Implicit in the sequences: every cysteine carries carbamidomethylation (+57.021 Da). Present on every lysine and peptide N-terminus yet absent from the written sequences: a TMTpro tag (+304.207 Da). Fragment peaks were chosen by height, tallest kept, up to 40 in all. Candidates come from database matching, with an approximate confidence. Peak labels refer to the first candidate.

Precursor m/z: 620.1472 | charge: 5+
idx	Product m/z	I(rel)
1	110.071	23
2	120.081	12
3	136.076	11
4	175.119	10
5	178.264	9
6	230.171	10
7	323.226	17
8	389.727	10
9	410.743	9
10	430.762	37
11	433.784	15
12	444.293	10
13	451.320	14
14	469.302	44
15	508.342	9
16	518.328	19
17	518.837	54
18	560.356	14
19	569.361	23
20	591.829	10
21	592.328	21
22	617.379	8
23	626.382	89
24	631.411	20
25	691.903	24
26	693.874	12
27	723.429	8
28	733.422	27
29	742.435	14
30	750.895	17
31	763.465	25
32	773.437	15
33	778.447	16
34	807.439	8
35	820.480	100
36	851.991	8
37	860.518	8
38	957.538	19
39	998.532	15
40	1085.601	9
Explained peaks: 175.119 y1 +R | 444.293 y4 +GVL | 723.429 y7 +AAH | 820.480 y8 +P | 410.743 y8^2 | 957.538 y9 +H | 1085.601 y10 +Q | 591.829 y11^2 +P | 693.874 y13^2 +FG | 750.895 y14^2 +N | 807.439 y15^2 +L | 433.784 b2^2 +EK | 469.302 b3^2 +A | 518.837 b4^2 +V | 569.361 b5^2 +T | 626.382 b6^2 +N | 691.903 b7^2 +M | 560.356 b5-18^2 | 617.379 b6-18^2 | 733.422 b8-18^2 | 110.071 immonium H | 120.081 immonium F
Best match: EKAVTNMTLNFGPQHPAAHGVLR
How sure: 99%
Close rivals: nothing close
Chemical formula: C125[13C]14H224N36[15N]4O37S; Theoretical neutral mass: 3095.6948 Da; Backbone bonds with an ion: 16 of 22; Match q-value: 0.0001; Protein: NADH dehydrogenase [ubiquinone] iron-sulfur protein 2, mitochondrial (Ndufs2, Q91WD5); Measured neutral mass: 3095.700 Da

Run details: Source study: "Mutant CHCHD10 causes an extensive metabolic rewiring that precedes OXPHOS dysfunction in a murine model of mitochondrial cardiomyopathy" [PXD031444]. The sample under study is from Mus musculus. Recorded for this sample: material: heart. Proteins were subjected to digestion with trypsin. Mass spectrometer Orbitrap Fusion Lumos, fragmentation HCD.